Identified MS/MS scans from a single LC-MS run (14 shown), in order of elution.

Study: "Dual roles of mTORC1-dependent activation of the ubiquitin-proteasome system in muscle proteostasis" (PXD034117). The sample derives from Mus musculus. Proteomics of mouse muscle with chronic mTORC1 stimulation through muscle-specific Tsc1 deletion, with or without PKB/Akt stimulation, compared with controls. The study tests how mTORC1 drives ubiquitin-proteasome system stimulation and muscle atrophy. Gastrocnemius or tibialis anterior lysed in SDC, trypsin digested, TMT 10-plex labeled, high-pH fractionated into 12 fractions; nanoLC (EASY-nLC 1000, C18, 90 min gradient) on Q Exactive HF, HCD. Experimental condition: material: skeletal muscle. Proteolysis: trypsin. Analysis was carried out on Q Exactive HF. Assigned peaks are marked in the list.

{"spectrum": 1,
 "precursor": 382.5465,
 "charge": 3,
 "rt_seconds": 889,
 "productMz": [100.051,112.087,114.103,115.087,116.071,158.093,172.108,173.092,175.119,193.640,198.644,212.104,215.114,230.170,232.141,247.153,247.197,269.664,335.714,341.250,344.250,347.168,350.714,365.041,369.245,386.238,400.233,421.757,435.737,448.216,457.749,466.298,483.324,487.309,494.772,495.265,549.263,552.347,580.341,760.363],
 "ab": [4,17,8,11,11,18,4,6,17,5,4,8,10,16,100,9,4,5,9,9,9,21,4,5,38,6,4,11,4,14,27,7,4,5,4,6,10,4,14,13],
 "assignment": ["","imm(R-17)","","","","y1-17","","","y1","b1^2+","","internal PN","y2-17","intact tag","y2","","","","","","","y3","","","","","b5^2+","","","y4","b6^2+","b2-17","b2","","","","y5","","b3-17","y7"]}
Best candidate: [TMT6plex]-RPNTTDGR
Probability: 0.99
Other contenders: none in contention
Calculated monoisotopic mass: 1144.6152 Da
Mass error: +2.2 ppm

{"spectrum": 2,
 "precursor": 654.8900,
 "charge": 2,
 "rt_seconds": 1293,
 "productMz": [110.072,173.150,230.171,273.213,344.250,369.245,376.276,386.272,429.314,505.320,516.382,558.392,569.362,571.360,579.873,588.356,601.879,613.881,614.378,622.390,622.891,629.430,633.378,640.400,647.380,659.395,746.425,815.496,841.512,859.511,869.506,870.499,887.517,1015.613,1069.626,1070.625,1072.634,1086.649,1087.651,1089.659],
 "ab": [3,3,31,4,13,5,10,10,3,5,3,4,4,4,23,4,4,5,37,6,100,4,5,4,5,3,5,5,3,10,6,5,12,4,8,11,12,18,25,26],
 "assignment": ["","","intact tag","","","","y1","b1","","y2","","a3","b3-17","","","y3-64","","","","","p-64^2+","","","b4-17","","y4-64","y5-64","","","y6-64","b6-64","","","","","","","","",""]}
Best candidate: [TMT6plex]-RLSAM[Oxidation]EK[TMT6plex]
Probability: 0.90
Other contenders: none in contention
Calculated monoisotopic mass: 1307.7637 Da
Mass error: +1.3 ppm

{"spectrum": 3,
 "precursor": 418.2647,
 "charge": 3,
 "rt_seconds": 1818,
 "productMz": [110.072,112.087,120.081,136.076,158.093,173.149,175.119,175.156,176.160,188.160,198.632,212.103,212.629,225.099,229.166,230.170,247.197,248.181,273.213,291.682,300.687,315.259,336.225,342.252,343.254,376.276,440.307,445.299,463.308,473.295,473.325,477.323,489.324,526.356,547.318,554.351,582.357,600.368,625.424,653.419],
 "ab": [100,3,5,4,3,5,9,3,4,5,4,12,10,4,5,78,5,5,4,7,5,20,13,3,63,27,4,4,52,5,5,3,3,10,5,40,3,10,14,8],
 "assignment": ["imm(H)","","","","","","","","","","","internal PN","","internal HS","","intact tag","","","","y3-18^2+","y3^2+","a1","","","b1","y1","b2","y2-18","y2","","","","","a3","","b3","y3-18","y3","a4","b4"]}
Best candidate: [TMT6plex]-LPNVHSK[TMT6plex]
Probability: 0.99
Other contenders: none in contention
Calculated monoisotopic mass: 1251.7705 Da
Mass error: +1.4 ppm

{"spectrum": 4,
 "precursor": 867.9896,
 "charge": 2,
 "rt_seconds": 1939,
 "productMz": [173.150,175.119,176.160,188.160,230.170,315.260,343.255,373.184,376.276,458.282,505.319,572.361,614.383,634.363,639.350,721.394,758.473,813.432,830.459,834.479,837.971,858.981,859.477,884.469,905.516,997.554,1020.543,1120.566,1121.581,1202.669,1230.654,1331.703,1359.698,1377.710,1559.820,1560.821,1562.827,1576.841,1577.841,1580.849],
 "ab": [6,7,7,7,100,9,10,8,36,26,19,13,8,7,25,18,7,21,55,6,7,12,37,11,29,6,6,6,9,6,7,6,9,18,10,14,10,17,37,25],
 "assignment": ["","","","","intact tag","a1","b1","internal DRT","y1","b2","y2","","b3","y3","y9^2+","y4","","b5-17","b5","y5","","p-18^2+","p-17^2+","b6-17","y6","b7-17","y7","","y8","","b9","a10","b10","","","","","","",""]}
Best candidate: [TMT6plex]-IDRTDAISEEK[TMT6plex]
Probability: 0.99
Other contenders: none in contention
Calculated monoisotopic mass: 1733.9565 Da
Mass error: +4.7 ppm

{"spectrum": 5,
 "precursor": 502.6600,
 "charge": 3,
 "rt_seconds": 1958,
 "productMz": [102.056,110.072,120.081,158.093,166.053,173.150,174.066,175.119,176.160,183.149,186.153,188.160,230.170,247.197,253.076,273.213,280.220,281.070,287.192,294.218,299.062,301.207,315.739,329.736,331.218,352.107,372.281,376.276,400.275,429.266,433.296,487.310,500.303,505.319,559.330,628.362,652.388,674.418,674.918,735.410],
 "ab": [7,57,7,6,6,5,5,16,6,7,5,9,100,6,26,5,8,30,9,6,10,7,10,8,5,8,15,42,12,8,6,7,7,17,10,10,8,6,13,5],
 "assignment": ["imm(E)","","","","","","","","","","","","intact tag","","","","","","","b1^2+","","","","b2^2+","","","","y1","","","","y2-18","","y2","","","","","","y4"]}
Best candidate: [TMT6plex]-K[TMT6plex]ALTEEK[TMT6plex]
Probability: 0.90
Other contenders: none in contention
Calculated monoisotopic mass: 1504.9433 Da
Mass error: +9.8 ppm

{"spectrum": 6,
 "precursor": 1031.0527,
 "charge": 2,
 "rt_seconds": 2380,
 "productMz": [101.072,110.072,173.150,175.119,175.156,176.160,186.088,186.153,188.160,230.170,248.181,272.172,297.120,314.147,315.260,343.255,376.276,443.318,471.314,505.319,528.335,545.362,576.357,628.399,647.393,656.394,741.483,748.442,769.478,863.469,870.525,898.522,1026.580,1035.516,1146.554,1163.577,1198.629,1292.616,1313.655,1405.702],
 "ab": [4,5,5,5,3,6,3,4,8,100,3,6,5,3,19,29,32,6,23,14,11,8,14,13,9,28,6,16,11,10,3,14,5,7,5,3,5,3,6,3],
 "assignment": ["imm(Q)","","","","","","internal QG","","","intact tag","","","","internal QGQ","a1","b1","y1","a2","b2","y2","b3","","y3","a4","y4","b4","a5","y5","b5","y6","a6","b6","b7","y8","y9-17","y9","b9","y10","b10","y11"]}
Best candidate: [TMT6plex]-LQGQLEQGDDTAAEK[TMT6plex]
Probability: 0.99
Other contenders: none in contention
Calculated monoisotopic mass: 2060.0792 Da
Mass error: +5.7 ppm

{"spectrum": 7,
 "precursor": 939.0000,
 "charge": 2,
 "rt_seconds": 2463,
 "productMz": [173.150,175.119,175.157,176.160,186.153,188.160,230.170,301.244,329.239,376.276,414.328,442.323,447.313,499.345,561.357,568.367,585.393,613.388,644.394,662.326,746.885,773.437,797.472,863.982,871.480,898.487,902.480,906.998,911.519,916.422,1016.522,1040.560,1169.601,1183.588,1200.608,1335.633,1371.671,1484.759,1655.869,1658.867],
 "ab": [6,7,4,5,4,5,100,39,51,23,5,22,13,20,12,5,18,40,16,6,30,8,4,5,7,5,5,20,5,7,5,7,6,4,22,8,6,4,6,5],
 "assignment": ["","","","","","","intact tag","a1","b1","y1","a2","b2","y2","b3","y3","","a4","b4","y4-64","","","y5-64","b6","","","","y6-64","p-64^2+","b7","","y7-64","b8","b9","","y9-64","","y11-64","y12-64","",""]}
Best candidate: [TMT6plex]-VLGNPSNEEM[Oxidation]NAK[TMT6plex]
Probability: 0.99
Other contenders: none in contention
Calculated monoisotopic mass: 1875.9766 Da
Mass error: +4.7 ppm

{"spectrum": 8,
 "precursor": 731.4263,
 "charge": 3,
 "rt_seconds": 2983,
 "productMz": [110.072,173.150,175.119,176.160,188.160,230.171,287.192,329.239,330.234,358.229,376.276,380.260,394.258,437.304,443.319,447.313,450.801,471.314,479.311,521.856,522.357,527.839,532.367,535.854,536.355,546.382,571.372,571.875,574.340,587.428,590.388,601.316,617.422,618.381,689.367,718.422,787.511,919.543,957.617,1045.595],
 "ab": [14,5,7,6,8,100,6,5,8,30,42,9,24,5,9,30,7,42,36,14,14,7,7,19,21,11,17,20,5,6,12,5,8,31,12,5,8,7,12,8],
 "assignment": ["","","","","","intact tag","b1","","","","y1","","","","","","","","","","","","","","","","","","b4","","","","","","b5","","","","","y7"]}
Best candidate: [TMT6plex]-GLSSDTK[TMT6plex]PMVNLDK[TMT6plex]
Probability: 0.90
Other contenders: none in contention
Calculated monoisotopic mass: 2191.2491 Da
Mass error: +3.6 ppm

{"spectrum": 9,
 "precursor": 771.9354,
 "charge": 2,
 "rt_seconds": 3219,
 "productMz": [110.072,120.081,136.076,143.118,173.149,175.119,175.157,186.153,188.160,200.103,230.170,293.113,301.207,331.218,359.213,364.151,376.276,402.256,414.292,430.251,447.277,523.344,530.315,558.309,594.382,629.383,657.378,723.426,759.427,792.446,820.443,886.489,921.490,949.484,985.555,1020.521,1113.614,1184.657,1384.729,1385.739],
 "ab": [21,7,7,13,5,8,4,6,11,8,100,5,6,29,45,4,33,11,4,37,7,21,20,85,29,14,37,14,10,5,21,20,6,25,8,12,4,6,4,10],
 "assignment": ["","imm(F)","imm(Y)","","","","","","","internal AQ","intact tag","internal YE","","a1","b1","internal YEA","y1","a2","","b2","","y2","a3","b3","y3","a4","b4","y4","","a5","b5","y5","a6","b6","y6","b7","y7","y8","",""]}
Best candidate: [TMT6plex]-EAQVYEAFK[TMT6plex]
Probability: 0.99
Other contenders: none in contention
Calculated monoisotopic mass: 1541.8495 Da
Mass error: +4.3 ppm

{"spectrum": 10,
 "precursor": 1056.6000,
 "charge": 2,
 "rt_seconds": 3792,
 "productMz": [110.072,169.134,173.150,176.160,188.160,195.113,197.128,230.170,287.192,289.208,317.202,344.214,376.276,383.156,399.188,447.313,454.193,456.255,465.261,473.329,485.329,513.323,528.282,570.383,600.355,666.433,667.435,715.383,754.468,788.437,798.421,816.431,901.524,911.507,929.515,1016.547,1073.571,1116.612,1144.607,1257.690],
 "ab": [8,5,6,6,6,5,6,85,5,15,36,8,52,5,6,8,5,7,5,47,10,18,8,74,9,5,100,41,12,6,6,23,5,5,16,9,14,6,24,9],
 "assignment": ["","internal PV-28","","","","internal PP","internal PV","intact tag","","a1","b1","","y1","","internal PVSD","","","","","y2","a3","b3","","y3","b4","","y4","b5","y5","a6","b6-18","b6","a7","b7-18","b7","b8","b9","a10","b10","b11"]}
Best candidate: [TMT6plex]-SPVSDTLSGALTSPPPK[TMT6plex]
Probability: 0.90
Other contenders: none in contention
Calculated monoisotopic mass: 2111.1880 Da
Mass error: -1.2 ppm

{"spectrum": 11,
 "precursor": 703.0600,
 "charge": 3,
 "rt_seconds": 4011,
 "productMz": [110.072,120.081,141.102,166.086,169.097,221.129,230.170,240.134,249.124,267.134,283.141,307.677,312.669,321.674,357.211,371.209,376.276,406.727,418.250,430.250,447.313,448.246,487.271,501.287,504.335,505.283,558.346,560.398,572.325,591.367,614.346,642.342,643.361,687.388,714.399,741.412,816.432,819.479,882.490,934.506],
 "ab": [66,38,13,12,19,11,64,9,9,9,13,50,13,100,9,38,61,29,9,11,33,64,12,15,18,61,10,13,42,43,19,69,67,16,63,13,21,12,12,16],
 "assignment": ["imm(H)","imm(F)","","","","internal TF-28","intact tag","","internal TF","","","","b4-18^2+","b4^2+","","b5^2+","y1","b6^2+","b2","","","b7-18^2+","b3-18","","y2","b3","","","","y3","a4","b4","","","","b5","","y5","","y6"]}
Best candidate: [TMT6plex]-STSHVATFLDDLSQK[TMT6plex]
Probability: 0.90
Other contenders: none in contention
Calculated monoisotopic mass: 2106.1363 Da
Mass error: +10.4 ppm
Further peaks fit a co-eluting peptide: [TMT6plex]-NLTEEM[Oxidation]AGLDETIAK[TMT6plex] [z=3] - 447.313 is y2; 558.346 is b3; 560.398 is y3; 687.388 is b4; 816.432 is b5

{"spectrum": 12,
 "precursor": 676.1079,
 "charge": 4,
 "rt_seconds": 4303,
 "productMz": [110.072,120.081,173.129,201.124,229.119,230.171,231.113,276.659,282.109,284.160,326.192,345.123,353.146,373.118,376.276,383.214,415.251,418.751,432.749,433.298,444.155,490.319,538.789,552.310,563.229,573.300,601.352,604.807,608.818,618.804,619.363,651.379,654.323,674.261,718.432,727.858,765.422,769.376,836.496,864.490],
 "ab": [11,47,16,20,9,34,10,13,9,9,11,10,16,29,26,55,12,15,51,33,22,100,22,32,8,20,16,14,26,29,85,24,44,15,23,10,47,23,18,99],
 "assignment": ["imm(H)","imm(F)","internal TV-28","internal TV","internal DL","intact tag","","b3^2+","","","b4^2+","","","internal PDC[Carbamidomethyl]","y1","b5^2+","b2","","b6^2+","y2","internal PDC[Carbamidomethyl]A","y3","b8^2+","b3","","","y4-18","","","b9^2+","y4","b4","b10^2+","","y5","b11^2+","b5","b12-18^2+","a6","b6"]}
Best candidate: [TMT6plex]-ANHVNVPDC[Carbamidomethyl]AFTVTDLVEGGK[TMT6plex]
Probability: 0.99
Other contenders: none in contention
Calculated monoisotopic mass: 2700.3947 Da
Mass error: +2.9 ppm

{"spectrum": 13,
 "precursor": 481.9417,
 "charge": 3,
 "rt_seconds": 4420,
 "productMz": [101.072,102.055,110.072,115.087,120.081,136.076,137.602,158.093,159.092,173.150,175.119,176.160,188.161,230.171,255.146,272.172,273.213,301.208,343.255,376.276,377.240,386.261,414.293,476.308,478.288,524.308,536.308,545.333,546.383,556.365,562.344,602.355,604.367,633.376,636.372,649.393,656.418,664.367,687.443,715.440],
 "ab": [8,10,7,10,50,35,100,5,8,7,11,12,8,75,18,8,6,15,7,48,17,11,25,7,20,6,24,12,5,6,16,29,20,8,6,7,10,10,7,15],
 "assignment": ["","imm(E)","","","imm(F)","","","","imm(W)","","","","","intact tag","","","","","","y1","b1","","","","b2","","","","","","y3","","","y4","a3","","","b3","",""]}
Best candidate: [TMT6plex]-FTWFAGEK[TMT6plex]
Probability: 0.99
Other contenders: none in contention
Calculated monoisotopic mass: 1442.7964 Da
Mass error: +4.8 ppm

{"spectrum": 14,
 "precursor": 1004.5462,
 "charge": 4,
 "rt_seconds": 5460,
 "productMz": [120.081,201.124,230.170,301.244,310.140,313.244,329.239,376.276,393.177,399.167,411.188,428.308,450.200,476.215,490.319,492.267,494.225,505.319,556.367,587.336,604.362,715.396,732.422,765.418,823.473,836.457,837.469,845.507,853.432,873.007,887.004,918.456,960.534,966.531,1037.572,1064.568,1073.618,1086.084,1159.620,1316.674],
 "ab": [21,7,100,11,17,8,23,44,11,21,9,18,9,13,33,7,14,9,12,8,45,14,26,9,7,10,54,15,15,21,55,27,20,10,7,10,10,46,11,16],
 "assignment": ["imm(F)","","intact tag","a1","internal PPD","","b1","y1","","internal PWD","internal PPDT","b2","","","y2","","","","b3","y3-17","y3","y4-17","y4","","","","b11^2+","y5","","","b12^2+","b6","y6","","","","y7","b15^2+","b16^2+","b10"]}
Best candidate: [TMT6plex]-VVQC[Carbamidomethyl]SDLGLDK[TMT6plex]VPWDFPPDTTLLDLQNNK[TMT6plex]
Probability: 0.99
Other contenders: none in contention
Calculated monoisotopic mass: 4014.1381 Da
Mass error: +4.4 ppm